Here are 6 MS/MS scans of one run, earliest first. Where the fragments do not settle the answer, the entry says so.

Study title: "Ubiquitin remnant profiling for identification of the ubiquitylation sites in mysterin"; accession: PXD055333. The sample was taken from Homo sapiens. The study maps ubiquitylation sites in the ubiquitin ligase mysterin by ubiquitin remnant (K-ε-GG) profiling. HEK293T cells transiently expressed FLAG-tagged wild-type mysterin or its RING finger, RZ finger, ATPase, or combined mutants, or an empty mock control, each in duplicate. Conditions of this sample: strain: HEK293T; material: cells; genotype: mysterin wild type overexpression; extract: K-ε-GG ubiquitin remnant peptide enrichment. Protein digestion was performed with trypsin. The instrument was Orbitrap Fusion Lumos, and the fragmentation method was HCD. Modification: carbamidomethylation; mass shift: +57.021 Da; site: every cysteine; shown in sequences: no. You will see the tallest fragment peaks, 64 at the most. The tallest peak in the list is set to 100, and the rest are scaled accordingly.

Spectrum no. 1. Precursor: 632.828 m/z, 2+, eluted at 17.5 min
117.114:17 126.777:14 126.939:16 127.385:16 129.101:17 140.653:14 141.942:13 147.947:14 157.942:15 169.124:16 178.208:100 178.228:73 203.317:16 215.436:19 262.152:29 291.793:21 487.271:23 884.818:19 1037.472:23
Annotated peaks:
y2	262.152
y8	1037.472
First choice: KVESTK(gg)TDSR 55%

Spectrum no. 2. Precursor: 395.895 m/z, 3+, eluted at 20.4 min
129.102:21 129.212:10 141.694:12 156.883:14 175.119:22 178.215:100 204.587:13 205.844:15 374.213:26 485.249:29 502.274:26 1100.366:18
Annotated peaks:
y1	175.119
y3	374.213
y4-NH3	485.249
y4	502.274
First choice: KAK(gg)ELQQAR 85% or K(gg)AKELQQAR 5%
Modified residues: a diglycine remnant of ubiquitin on K3

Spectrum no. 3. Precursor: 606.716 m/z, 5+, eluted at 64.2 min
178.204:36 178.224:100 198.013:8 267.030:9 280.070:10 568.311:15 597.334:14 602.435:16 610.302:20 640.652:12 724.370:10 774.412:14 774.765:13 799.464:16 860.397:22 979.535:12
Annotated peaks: -
First choice: none found

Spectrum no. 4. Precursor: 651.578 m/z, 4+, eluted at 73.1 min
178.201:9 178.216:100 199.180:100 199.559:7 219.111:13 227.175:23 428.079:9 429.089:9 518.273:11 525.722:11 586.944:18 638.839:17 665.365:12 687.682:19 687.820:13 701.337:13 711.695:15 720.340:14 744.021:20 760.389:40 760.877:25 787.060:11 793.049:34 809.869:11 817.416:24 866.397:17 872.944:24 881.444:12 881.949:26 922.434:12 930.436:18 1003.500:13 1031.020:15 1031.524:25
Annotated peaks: -
First choice: unknown

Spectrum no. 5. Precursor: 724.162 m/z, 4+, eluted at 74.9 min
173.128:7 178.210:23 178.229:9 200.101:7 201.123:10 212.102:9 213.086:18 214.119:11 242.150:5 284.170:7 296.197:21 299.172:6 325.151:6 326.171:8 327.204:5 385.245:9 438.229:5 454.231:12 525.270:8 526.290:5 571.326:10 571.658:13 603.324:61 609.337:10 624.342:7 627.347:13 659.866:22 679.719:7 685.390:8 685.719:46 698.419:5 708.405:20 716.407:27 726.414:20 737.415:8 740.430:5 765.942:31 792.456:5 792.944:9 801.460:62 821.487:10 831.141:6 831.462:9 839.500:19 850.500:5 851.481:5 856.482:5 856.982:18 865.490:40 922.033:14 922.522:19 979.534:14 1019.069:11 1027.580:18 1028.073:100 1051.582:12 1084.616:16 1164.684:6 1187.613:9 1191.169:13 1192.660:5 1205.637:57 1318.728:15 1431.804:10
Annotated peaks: -
First choice: not identified

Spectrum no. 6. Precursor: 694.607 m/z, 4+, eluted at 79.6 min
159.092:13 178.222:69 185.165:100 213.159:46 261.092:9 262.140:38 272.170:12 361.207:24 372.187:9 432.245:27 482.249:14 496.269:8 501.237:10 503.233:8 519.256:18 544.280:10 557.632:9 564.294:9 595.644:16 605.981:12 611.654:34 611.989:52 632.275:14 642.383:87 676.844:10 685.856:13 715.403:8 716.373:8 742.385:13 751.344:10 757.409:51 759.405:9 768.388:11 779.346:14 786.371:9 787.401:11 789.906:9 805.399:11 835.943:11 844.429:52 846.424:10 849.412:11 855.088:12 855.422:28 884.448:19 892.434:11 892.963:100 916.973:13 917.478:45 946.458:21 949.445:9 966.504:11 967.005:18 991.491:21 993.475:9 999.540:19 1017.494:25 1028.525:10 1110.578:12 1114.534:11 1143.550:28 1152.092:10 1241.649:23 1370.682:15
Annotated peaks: -
First choice: no confident match